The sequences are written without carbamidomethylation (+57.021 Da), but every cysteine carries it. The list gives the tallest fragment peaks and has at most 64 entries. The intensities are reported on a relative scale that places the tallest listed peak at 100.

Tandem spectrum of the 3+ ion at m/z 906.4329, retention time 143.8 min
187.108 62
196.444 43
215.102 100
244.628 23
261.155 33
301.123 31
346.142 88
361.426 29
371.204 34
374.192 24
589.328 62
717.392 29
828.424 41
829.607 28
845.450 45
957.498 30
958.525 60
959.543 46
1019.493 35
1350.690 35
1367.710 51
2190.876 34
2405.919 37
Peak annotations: 215.10: b2; 346.14: b3; 589.33: y5; 187.11: a2; 958.53: y8; 845.45: y7; 828.42: y7-NH3; 371.20: y3-H2O; 261.16: y2; 717.39: y6
Proposed peptide: DVMVEANTQEYAFNFLQQSLQNK (0.90)
Modified residues: none
Formula: C119H181N31O40S
Precursor error: -1.3 ppm
Share of listed intensity explained: 56%
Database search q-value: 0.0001
Protein match: Myosin tail domain-containing protein (LOC115593208, A0A671VLB5)
Protein's organism: Sparus aurata
Measured neutral mass: 2716.277 Da
Stretches of unproven order: D1-V2, V4-F15, S19-Q21, N22-K23

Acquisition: The sample material stems from Sparus aurata. Experimental condition: material: skin mucus; treatment: hypoxia. Protein digestion was performed with trypsin. Data acquired on Q Exactive.